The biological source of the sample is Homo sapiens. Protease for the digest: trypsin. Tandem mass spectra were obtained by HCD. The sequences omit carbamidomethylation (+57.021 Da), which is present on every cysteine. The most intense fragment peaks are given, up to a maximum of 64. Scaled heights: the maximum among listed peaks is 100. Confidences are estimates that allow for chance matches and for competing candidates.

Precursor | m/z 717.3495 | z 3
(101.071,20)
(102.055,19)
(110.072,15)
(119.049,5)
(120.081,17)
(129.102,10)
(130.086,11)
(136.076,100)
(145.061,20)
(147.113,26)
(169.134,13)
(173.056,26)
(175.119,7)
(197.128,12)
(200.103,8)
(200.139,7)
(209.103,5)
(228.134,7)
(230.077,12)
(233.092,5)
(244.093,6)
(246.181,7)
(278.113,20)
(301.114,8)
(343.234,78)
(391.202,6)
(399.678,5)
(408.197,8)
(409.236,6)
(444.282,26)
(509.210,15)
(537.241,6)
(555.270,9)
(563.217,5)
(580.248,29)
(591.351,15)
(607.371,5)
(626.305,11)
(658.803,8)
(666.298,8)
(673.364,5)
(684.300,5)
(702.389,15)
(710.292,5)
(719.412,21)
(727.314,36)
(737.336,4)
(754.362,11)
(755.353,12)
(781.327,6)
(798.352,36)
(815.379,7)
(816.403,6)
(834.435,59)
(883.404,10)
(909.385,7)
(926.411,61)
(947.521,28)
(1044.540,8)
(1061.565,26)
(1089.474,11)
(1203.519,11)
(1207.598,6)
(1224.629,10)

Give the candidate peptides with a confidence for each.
{"(carb)-EGAAHAFAQYNLDQFTPVK": "almost certain"}

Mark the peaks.
101.071 -> Q immonium; 102.055 -> E immonium; 110.072 -> H immonium; 120.081 -> F immonium; 129.102 -> y1-H2O; 130.086 -> y1-NH3; 136.076 -> Y immonium; 145.061 -> a1; 147.113 -> y1; 169.134 -> int PV-CO; 173.056 -> b1; 197.128 -> int PV; 200.103 -> int AQ; 200.139 -> int NL-CO; 209.103 -> int AH; 228.134 -> int NL; 230.077 -> b2; 244.093 -> int DQ; 246.181 -> y2; 278.113 -> int YN; 301.114 -> b3; 343.234 -> y3; 399.678 -> b8^2; 444.282 -> y4; 509.210 -> b5; 580.248 -> b6; 591.351 -> y5; 658.803 -> b12^2; 719.412 -> y6; 727.314 -> b7; 798.352 -> b8; 834.435 -> y7; 909.385 -> b9-NH3; 926.411 -> b9; 947.521 -> y8; 1044.540 -> y9-NH3; 1061.565 -> y9; 1089.474 -> b10; 1203.519 -> b11; 1207.598 -> y10-NH3; 1224.629 -> y10

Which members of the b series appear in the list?
b1, b2, b3, b5, b6, b7, b8, b9, b10, b11 and b12.

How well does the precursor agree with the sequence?
Compared with the calculated m/z (717.3482), the error amounts to +1.8 ppm.